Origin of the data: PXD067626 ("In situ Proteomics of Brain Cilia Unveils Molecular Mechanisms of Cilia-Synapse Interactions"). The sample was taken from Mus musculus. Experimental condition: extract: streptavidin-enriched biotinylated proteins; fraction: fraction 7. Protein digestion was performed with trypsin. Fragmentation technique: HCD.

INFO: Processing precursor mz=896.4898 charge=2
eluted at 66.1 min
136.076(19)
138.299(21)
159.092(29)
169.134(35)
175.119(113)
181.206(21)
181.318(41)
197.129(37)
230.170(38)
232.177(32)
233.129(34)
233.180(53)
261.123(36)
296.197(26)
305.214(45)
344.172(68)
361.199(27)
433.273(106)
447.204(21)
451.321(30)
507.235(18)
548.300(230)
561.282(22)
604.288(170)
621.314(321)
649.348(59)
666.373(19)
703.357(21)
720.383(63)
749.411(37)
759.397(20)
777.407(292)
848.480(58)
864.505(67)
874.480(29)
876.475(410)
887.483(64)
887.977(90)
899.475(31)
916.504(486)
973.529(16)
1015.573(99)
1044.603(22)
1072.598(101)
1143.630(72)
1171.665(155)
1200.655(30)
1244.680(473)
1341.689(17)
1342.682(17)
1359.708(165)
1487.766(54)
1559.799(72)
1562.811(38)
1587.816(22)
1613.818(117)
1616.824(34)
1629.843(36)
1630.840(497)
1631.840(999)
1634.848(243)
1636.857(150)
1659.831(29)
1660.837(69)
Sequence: [TMTpro]-QDTQVPVVPYWR
Chance of being right: 99%
Lower-ranked matches: none
Chemical formula: C77[13C]7H127N19[15N]2O22; Mass error: +0.6 ppm; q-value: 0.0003; Taxon: Mus musculus; Stretches of unproven order: P9-Y10
Ion assignments: 175.119 y1, 361.199 y2, 621.314 y4, 720.383 y5, 916.504 y7, 1015.573 y8, 1143.630 y9, 1244.680 y10, 1359.708 y11, 433.273 b1, 548.300 b2, 649.348 b3, 777.407 b4, 876.475 b5, 973.529 b6, 1072.598 b7, 1171.665 b8, 344.172 y2-NH3, 507.235 y3-NH3, 604.288 y4-NH3, 703.357 y5-NH3, 899.475 y7-NH3, 1341.689 y11-H2O, 1342.682 y11-NH3, 759.397 b4-H2O, 749.411 a4, 848.480 a5, 1044.603 a7, 887.483 precursor-H2O 2+, 887.977 precursor-NH3 2+, 169.134 VP-CO internal, 197.129 VP internal, 233.129 PY-CO internal, 261.123 PY internal, 296.197 VPV internal, 447.204 PYW internal, 136.076 Imm-Y, 159.092 Imm-W, 305.214 intact tag